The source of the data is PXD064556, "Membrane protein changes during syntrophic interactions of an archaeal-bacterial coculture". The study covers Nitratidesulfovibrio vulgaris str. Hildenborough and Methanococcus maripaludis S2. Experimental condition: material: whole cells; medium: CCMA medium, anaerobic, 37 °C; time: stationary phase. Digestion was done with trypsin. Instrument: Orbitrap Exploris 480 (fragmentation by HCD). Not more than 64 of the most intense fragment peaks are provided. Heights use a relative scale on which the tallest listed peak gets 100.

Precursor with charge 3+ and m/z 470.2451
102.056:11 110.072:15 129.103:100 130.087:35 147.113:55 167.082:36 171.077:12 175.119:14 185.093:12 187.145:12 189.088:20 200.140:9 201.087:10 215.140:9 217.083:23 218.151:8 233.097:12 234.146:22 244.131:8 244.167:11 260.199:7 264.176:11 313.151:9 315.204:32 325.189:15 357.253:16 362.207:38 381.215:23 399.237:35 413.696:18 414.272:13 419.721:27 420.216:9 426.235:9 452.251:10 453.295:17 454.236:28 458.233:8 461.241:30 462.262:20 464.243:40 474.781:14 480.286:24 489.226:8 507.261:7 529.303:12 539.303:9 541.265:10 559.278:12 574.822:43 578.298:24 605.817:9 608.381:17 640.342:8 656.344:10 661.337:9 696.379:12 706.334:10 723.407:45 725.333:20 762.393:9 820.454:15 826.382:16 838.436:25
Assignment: EMAEKYKDVPAK (prob. 99%)
Precursor mass error: +4.7 ppm
Matched intensity: 35%
Backbone bonds with an ion: 10 of 11
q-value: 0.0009
What each peak is: a1 at 102.056; y1-H2O at 129.103; y1-NH3 at 130.087; y1 at 147.113; y2-H2O at 200.140; y2 at 218.151; a2 at 233.097; y3 at 315.204; y4 at 414.272; prec-H2O+++ at 464.243; y8++ at 474.781; b8-H2O++ at 489.226; y5 at 529.303; y9++ at 539.303; y10++ at 574.822; y11++ at 640.342; y7 at 820.454